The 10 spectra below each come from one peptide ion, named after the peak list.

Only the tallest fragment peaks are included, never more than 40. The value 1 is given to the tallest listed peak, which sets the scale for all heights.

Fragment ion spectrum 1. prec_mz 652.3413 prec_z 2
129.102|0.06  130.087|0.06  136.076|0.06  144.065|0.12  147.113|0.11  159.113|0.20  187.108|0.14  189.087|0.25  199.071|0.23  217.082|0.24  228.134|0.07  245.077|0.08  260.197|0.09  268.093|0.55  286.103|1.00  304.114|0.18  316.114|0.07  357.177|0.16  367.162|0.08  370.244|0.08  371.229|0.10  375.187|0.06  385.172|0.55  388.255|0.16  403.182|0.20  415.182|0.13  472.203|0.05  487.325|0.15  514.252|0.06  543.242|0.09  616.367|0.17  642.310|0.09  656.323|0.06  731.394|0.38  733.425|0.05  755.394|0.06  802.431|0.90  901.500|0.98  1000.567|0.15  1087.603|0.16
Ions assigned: 147.11 (y1), 260.20 (y2), 388.26 (y3), 487.33 (y4), 616.37 (y5), 731.39 (y6), 802.43 (y7), 901.50 (y8), 1000.57 (y9), 1087.60 (y10), 217.08 (b2), 304.11 (b3), 403.18 (b4), 129.10 (y1-H2O), 130.09 (y1-NH3), 370.24 (y3-H2O), 371.23 (y3-NH3), 199.07 (b2-H2O), 286.10 (b3-H2O), 385.17 (b4-H2O), 189.09 (a2), 375.19 (a4), 159.11 (internal SV-CO), 187.11 (internal SV), 228.13 (internal VQ), 245.08 (internal DE), 316.11 (internal ADE), 357.18 (internal EVQ), 415.18 (internal VADE), 472.20 (internal DEVQ)
Ranking:
1. DTSVVADEVQIK [0.99]
Mods: none
Observed mass: 1302.668 Da

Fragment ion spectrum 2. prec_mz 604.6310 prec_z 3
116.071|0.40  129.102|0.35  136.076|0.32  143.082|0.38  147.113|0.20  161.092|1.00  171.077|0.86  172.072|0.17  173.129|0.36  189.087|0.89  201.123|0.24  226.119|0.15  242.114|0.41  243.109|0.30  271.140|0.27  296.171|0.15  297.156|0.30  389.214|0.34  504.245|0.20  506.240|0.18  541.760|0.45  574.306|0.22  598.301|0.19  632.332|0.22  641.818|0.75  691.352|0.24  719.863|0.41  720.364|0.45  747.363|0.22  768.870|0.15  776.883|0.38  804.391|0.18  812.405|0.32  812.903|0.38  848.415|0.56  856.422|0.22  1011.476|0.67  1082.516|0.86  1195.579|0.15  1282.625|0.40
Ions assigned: 147.11 (y1), 389.21 (y4), 504.25 (y5), 632.33 (y6), 747.36 (y7), 848.42 (y8), 1011.48 (y9), 506.24 (y9(2+)), 1082.52 (y10), 541.76 (y10(2+)), 598.30 (y11(2+)), 1282.63 (y12), 641.82 (y12(2+)), 691.35 (y13(2+)), 719.86 (y14(2+)), 776.88 (y15(2+)), 812.41 (y16(2+)), 189.09 (b2), 129.10 (y1-H2O), 201.12 (y2-NH3), 171.08 (b2-H2O), 242.11 (b3-H2O), 161.09 (a2), 172.07 (internal NG), 243.11 (internal ANG), 271.14 (internal NGV), 136.08 (immonium Y), 720.36 (y14(2+) iso1), 812.90 (y16(2+) iso1)
Ranking:
1. TSANGVSIAYTDKDGNAK [0.99]
Mods: none
Observed mass: 1810.871 Da

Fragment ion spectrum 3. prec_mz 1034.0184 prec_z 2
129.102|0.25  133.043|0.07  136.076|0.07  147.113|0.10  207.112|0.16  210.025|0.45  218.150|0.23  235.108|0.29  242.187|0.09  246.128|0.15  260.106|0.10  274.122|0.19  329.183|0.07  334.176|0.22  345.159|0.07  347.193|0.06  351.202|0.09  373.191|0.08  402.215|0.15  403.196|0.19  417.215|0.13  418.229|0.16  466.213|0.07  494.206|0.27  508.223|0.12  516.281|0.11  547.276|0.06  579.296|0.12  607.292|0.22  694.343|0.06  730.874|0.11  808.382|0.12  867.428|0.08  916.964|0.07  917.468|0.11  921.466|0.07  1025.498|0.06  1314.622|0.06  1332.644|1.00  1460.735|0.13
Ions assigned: 147.11 (y1), 218.15 (y2), 347.19 (y3), 418.23 (y4), 547.28 (y5), 694.34 (y6), 808.38 (y7), 921.47 (y8), 1332.64 (y12), 1460.74 (y13), 730.87 (y13(2+)), 867.43 (y15(2+)), 916.96 (y16(2+)), 235.11 (b2), 334.18 (b3), 494.21 (b4), 607.29 (b5), 129.10 (y1-H2O), 329.18 (y3-H2O), 1314.62 (y12-H2O), 207.11 (a2), 466.21 (a4), 579.30 (a5), 1025.50 (p-NH3(2+)), 242.19 (internal LK), 246.13 (internal C[+57.0215]L-CO), 260.11 (internal VC[+57.0215]), 274.12 (internal C[+57.0215]L), 373.19 (internal VC[+57.0215]L), 402.22 (internal C[+57.0215]LK), 133.04 (immonium C(cam)), 136.08 (immonium Y), 917.47 (y16(2+) iso1)
Ranking:
1. AYVC[+57.0215]LKPGQEINFEAEAK [0.99]
Mods: carbamidomethylation on C4
Observed mass: 2066.022 Da

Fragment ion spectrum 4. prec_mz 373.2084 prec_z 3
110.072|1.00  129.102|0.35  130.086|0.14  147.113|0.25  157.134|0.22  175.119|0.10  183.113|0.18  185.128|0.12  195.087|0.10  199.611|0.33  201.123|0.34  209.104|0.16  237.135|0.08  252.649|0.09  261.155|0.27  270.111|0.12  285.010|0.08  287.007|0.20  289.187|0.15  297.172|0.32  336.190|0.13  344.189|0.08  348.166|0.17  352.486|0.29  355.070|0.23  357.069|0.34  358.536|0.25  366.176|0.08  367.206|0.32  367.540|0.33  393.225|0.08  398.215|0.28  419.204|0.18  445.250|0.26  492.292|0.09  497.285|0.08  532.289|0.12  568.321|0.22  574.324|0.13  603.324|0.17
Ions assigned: 147.11 (y1), 261.16 (y3), 398.22 (y4), 199.61 (y4(2+)), 497.29 (y5), 568.32 (y6), 445.25 (y9(2+)), 297.17 (y9(3+)), 366.18 (b3), 129.10 (y1-H2O), 130.09 (y1-NH3), 348.17 (b3-H2O), 419.20 (b4-H2O), 532.29 (b5-H2O), 603.32 (b6-H2O), 201.12 (a2), 367.21 (p-H2O(3+)), 157.13 (internal AI-CO), 185.13 (internal AI), 195.09 (internal HG), 209.10 (internal HA), 237.14 (internal VH), 393.23 (internal HAIA), 110.07 (immonium H), 367.54 (p-H2O(3+) iso1)
Ranking:
1. EVHAIAVHGGK [0.99]
Mods: none
Observed mass: 1116.603 Da

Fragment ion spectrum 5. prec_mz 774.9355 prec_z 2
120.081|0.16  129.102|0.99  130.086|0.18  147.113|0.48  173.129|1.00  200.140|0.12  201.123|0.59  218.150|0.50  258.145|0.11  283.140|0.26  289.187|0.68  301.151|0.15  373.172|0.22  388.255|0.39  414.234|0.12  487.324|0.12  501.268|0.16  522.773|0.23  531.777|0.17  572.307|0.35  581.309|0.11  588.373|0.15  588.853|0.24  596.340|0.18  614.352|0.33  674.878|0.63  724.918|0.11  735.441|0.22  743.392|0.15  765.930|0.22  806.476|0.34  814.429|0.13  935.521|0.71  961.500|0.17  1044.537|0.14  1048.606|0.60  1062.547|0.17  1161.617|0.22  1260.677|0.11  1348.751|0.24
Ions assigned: 147.11 (y1), 218.15 (y2), 289.19 (y3), 388.26 (y4), 487.32 (y5), 588.37 (y6), 735.44 (y7), 806.48 (y8), 935.52 (y9), 1048.61 (y10), 588.85 (y11(2+)), 1348.75 (y13), 674.88 (y13(2+)), 201.12 (b2), 258.15 (b3), 373.17 (b4), 501.27 (b5), 614.35 (b6), 743.39 (b7), 814.43 (b8), 961.50 (b9), 1062.55 (b10), 531.78 (b10(2+)), 1161.62 (b11), 581.31 (b11(2+)), 1260.68 (b12), 129.10 (y1-H2O), 130.09 (y1-NH3), 200.14 (y2-H2O), 596.34 (b6-H2O), 1044.54 (b10-H2O), 522.77 (b10-H2O(2+)), 572.31 (b11-H2O(2+)), 173.13 (a2), 765.93 (p-H2O(2+)), 301.15 (internal GDK), 414.23 (internal GDKL), 120.08 (immonium F)
Ranking:
1. TVGDKLEAFTVVAAK [0.90]
Mods: none
Observed mass: 1547.856 Da

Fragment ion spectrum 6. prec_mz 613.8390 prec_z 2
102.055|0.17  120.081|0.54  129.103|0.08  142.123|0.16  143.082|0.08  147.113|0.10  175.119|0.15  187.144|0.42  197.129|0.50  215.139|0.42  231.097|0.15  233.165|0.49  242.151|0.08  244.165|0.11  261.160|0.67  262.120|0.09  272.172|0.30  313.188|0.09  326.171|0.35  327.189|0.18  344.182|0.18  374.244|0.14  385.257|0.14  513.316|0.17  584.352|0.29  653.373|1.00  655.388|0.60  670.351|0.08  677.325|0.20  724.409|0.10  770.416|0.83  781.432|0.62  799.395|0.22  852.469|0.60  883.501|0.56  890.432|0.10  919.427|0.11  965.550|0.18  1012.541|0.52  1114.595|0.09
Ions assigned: 175.12 (y1), 272.17 (y2), 385.26 (y3), 513.32 (y4), 584.35 (y5), 655.39 (y6), 770.42 (y7), 883.50 (y8), 1012.54 (y9), 215.14 (b2), 344.18 (b3), 197.13 (b2-H2O), 326.17 (b3-H2O), 187.14 (a2), 143.08 (internal AA), 231.10 (internal TE), 242.15 (internal QL), 313.19 (internal AQL), 102.06 (immonium E)
Ranking:
1. LTELDAAQLPR [0.99]
Mods: none
Observed mass: 1225.663 Da

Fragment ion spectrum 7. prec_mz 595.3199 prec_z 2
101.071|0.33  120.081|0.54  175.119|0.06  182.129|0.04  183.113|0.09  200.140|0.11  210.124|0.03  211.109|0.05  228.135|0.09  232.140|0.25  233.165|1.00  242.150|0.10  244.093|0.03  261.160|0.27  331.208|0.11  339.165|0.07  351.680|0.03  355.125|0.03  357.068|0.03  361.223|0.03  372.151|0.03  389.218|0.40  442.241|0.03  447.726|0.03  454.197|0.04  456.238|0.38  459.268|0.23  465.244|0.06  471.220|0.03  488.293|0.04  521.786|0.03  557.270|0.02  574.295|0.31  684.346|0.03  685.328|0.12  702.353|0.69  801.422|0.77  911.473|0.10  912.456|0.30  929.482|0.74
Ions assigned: 175.12 (y1), 232.14 (y2), 331.21 (y3), 459.27 (y4), 574.30 (y5), 702.35 (y6), 351.68 (y6(2+)), 801.42 (y7), 929.48 (y8), 465.24 (y8(2+)), 521.79 (y9(2+)), 261.16 (b2), 389.22 (b3), 442.24 (y4-NH3), 557.27 (y5-NH3), 684.35 (y6-H2O), 685.33 (y6-NH3), 911.47 (y8-H2O), 912.46 (y8-NH3), 456.24 (y8-H2O(2+)), 233.17 (a2), 361.22 (a3), 200.14 (internal QV-CO), 228.14 (internal QV), 242.15 (internal IQ), 244.09 (internal QD), 372.15 (internal QDQ), 471.22 (internal QVQD), 101.07 (immonium Q), 120.08 (immonium F)
Ranking:
1. FIQVQDQVGR [0.99]
Mods: none
Observed mass: 1188.625 Da

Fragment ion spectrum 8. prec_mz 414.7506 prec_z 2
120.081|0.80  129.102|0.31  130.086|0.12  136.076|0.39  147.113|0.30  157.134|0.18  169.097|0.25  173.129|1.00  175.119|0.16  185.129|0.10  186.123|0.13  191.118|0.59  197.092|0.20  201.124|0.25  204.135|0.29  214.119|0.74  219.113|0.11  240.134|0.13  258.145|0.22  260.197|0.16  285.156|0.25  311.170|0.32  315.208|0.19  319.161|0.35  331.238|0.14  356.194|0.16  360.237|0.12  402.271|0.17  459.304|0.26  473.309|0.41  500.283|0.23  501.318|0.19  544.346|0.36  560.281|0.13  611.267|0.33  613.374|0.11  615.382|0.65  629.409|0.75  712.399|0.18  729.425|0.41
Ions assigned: 147.11 (y1), 260.20 (y2), 331.24 (y3), 402.27 (y4), 473.31 (y5), 544.35 (y6), 615.38 (y7), 729.43 (y8), 214.12 (b2), 285.16 (b3), 356.19 (b4), 129.10 (y1-H2O), 130.09 (y1-NH3), 712.40 (y8-NH3), 197.09 (b2-NH3), 186.12 (a2)
Ranking:
1. VNAAAAALK [0.99]
Mods: none
Observed mass: 827.487 Da

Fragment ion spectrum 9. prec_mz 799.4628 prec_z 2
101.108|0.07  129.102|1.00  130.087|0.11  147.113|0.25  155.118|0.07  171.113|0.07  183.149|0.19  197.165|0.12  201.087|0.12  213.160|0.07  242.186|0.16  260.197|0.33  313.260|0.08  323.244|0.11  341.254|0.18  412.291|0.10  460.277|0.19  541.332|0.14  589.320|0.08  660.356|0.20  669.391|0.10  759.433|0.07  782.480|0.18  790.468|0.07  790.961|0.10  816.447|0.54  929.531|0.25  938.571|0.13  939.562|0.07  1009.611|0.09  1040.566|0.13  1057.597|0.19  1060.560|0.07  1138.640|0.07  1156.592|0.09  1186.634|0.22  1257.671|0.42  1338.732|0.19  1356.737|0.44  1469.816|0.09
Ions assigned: 147.11 (y1), 260.20 (y2), 460.28 (y4), 589.32 (y5), 660.36 (y6), 759.43 (y7), 816.45 (y8), 929.53 (y9), 1057.60 (y10), 1186.63 (y11), 1257.67 (y12), 1356.74 (y13), 1469.82 (y14), 242.19 (b2), 341.25 (b3), 412.29 (b4), 541.33 (b5), 669.39 (b6), 782.48 (b7), 938.57 (b9), 1009.61 (b10), 1138.64 (b11), 1338.73 (b13), 129.10 (y1-H2O), 130.09 (y1-NH3), 1040.57 (y10-NH3), 323.24 (b3-H2O), 101.11 (a1), 313.26 (a3), 790.47 (p-H2O(2+)), 790.96 (p-NH3(2+)), 171.11 (internal VA), 201.09 (internal AE), 213.16 (internal IV)
Ranking:
1. KIVAEQLGVAEAEIK [0.99]
Mods: none
Observed mass: 1596.911 Da

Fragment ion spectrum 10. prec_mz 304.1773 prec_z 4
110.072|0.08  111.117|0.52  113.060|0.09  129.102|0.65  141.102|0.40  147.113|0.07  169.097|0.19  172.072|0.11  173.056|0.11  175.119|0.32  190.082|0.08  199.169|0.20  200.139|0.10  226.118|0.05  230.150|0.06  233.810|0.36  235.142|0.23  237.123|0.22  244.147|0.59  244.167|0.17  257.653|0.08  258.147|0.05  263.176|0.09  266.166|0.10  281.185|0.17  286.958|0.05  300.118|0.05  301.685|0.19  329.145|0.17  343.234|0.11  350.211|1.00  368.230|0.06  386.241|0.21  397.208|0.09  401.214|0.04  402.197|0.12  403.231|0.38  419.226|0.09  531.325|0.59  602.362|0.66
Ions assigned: 175.12 (y1), 403.23 (y3), 531.33 (y4), 266.17 (y4(2+)), 602.36 (y5), 301.69 (y5(2+)), 350.21 (y6(2+)), 233.81 (y6(3+)), 230.15 (b2), 402.20 (b4), 258.15 (b5(2+)), 257.65 (y4-NH3(2+)), 141.10 (internal PA-CO), 169.10 (internal PA), 173.06 (internal DG), 200.14 (internal AK)
Ranking:
1. TKDGIPAKVER [0.99]
Mods: none
Observed mass: 1212.680 Da

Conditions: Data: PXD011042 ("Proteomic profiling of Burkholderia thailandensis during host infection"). Organisms in this study: Homo sapiens and Burkholderia thailandensis. Proteins were proteolysed with trypsin. For these measurements the instrument was Q Exactive.